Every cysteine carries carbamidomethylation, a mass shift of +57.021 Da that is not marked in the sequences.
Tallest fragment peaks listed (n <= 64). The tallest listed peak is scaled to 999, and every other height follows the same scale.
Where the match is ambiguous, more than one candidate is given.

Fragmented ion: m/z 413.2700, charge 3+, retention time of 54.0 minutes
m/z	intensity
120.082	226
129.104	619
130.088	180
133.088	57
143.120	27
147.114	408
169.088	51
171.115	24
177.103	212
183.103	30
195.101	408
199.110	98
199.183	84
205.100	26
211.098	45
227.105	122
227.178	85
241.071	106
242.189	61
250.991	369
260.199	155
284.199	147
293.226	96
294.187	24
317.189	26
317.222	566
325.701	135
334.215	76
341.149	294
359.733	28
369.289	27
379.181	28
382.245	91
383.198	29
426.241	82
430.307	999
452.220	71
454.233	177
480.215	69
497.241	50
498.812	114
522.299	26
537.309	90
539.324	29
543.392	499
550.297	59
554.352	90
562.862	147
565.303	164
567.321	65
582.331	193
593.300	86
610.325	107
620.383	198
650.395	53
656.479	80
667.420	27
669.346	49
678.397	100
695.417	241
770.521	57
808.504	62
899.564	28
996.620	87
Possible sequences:
1) IKPENLLLGLK (99%)
Formula: C58H104N14O15
Calculated mass: 1236.7806 Da
Precursor error: +6.1 ppm
Bonds covered: 10 of 10
Protein: Aurora kinase B (AURKB, Q96GD4)
Neutral mass: 1236.788 Da
Assignments:
120.082	226	?
129.104	619	y(1)-H2O+
130.088	180	y(1)-NH3+
133.088	57	?
143.120	27	internal LG-CO
147.114	408	y(1)+
169.088	51	?
171.115	24	internal LG
177.103	212	?
183.103	30	?
195.101	408	?
199.110	98	internal PE-CO
199.183	84	internal LL-CO
205.100	26	?
211.098	45	?
227.105	122	internal PE
227.178	85	internal LL
241.071	106	?
242.189	61	b(2)+
250.991	369	?
260.199	155	y(2)+
284.199	147	internal LLG
293.226	96	?
294.187	24	?
317.189	26	?
317.222	566	y(3)+
325.701	135	?
334.215	76	?
341.149	294	internal PEN
359.733	28	?
369.289	27	?
379.181	28	?
382.245	91	?
383.198	29	?
426.241	82	?
430.307	999	y(4)+
452.220	71	?
454.233	177	internal PENL
480.215	69	?
497.241	50	?
498.812	114	y(9)++
522.299	26	?
537.309	90	?
539.324	29	?
543.392	499	y(5)+
550.297	59	?
554.352	90	y(10)-NH3++
562.862	147	y(10)++
565.303	164	b(5)-NH3+
567.321	65	internal PENLL
582.331	193	b(5)+
593.300	86	?
610.325	107	?
620.383	198	?
650.395	53	?
656.479	80	y(6)+
667.420	27	a(6)+
669.346	49	?
678.397	100	?
695.417	241	b(6)+
770.521	57	y(7)+
808.504	62	b(7)+
899.564	28	y(8)+
996.620	87	y(9)+

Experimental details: Species of origin: Homo sapiens. Acquired with HCD fragmentation.